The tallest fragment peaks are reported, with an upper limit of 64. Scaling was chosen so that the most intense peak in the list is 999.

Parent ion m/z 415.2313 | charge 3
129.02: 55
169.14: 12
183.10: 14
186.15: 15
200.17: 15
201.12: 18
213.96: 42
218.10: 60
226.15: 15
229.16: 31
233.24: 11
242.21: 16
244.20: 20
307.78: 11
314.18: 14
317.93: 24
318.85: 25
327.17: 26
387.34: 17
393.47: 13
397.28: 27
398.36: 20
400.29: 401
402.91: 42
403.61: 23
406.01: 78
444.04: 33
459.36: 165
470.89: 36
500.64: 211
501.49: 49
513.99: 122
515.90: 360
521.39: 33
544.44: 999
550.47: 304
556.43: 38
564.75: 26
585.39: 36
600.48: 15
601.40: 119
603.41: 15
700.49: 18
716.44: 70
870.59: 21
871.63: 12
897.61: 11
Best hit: (+57.02)-VGIIRDWEAK [probable]
Modified residues: carbamidomethylation on the N-terminus
Formula: C56H90N16O16
Calculated monoisotopic mass: 1242.6721 Da
Mass error: -0.0 ppm
Bonds covered: 5 of 9
Source protein: Small ribosomal subunit protein uS3 (rpsC, A6QJ86)
Residues: 12-21
Precursor neutral mass: 1242.672 Da
Peak labels: b2 213.96, y2 218.10, b3 327.17, y6^2 402.91, y7^2 459.36, b8^2 513.99, y8^2 515.90, y9^2 544.44

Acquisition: Organism of origin: Staphylococcus aureus subsp. aureus str. Newman. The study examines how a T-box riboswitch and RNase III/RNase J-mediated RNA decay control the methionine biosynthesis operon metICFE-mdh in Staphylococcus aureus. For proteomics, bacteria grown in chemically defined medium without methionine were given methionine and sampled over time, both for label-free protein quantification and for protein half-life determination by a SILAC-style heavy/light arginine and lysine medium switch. Sample conditions: strain: Newman; material: cells; medium: chemically defined medium without methionine; treatment: methionine addition after methionine deprivation; dose: 10 mM methionine. Proteins were proteolysed with trypsin. MS2 resolution: low (0.5 m/z tolerance).